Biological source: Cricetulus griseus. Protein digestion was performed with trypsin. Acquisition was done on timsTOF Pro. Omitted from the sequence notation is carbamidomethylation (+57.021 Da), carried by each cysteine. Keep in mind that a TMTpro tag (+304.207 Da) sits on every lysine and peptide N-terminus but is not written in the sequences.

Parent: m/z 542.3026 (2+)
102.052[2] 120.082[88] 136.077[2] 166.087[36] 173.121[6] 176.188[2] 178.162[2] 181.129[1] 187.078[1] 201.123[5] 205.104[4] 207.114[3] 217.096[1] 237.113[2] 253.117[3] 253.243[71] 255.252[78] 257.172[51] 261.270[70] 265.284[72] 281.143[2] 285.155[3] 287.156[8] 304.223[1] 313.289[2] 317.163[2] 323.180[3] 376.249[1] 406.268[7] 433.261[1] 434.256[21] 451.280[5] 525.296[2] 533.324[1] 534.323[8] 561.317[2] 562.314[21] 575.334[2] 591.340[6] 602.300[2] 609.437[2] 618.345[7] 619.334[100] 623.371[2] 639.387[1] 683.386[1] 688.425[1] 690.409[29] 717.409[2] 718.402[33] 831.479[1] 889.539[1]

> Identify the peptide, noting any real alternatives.
EQGVLSF (95%)

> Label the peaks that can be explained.
120.08 is immonium F; 166.09 is y1; 201.12 is int. LS; 253.12 is y2; 285.16 is int. QGV; 434.26 is b1; 534.32 is a2; 562.31 is b2; 591.34 is a3; 602.30 is b3-17; 619.33 is b3; 690.41 is a4; 718.40 is b4; 831.48 is b5

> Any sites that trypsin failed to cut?
No, none.

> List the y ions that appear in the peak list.
y1 and y2.

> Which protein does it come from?
ADP/ATP translocase (I79_006206, G3H777), residues 185 to 191; the same sequence is also encoded elsewhere (other genes: 4).